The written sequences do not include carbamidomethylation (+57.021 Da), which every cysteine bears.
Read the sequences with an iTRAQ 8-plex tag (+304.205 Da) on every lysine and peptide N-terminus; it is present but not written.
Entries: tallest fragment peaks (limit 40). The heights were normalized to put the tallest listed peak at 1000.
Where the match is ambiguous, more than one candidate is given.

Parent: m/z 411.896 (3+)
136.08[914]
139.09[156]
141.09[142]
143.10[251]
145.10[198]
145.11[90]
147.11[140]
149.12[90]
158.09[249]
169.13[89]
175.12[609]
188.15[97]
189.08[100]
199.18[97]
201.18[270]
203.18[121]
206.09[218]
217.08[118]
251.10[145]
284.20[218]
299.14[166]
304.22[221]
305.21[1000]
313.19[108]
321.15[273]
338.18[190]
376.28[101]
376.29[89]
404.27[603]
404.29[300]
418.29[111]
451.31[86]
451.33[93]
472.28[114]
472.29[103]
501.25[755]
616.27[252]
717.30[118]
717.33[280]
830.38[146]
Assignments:
ion	m/z
y1	175.12
y2	338.18
y3	501.25
y4	616.27
y5	717.33
b1	404.29
y1-NH3	158.09
y2-NH3	321.15
a1	376.28
imm(Y)	136.08
ID: VLTDYYR
How sure: near certain
Formula: C50[13C]7H88N13[15N]O16
Monoisotopic mass: 1232.6708 Da
Matched intensity: 42%
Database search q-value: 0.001
From protein: 3'-phosphoadenosine 5'-phosphosulfate synthase 2 (PAPSS2, A0ABI7WD07)
Residues: 614-620
Taxon: Felis catus
Measured neutral mass: 1232.666 Da
Residues whose order the peaks leave open: none

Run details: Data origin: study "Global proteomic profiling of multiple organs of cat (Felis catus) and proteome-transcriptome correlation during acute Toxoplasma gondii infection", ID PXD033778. Taxon: Felis catus. Sample details: time: 7 days post-infection. Digestion of the proteins employed trypsin. For these measurements the instrument was TripleTOF 5600.